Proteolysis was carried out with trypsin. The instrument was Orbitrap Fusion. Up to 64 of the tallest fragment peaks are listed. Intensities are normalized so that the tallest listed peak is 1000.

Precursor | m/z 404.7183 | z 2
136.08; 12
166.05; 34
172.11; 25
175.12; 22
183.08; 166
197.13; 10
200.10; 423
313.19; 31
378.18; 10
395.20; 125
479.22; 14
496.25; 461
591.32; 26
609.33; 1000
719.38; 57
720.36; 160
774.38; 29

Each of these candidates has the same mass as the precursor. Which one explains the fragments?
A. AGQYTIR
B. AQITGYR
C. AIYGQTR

B; AQITGYR.

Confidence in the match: 99%
Assigned peaks:
- 175.12: y1
- 395.20: y3
- 496.25: y4
- 609.33: y5
- 200.10: b2
- 313.19: b3
- 378.18: y3-NH3
- 479.22: y4-NH3
- 591.32: y5-H2O
- 719.38: y6-H2O
- 720.36: y6-NH3
- 183.08: b2-NH3
- 172.11: a2
- 136.08: Y immonium